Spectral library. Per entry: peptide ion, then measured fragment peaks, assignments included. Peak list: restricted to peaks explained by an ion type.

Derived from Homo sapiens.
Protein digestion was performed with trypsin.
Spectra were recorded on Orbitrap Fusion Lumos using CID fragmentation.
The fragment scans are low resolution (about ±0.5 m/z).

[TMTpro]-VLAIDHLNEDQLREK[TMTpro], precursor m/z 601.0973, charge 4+
404.22 5.1 (b1)
451.31 5.4 (y1)
477.30 54.7 (b6^2)
489.38 62.7 (a2 or y5^2)
517.16 6.2 (b2)
529.23 58.6 (y10^3)
533.85 20.5 (b7^2)
546.93 14.5 (y6^2)
588.22 22.2 (b3)
589.16 4.6 (b3 13C)
590.82 12.5 (b8^2)
596.52 10.9 (precursor-H2O^4)
611.33 7.0 (y7^2)
655.44 11.5 (b9^2)
668.37 100.0 (y8^2)
701.34 13.2 (b4)
712.88 45.0 (b10^2)
724.95 77.5 (y9^2)
776.93 9.3 (b11^2)
793.57 21.4 (y10^2)
816.39 45.3 (b5)
817.46 7.1 (b5 13C)
841.89 10.0 (y11-H2O^2)
851.05 25.4 (y11^2)
1180.50 3.5 (b8)
Assignment confidence: 0.99

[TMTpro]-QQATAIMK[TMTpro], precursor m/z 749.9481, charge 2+
433.22 56.7 (b1 or y1-H2O)
451.07 37.1 (y1)
451.98 4.9 (y1 13C)
561.35 16.2 (b2)
582.26 74.1 (y2)
632.22 52.2 (b3)
633.10 5.2 (b3 13C)
695.42 37.2 (y3)
733.32 50.5 (b4)
734.25 7.7 (b4 13C)
741.03 83.2 (precursor-H2O^2)
766.28 36.8 (y4)
767.35 6.7 (y4 13C)
804.37 24.2 (b5)
867.40 38.6 (y5)
917.39 100.0 (b6)
1066.53 53.9 (y7)
1067.62 8.7 (y7 13C)
Assignment confidence: 0.99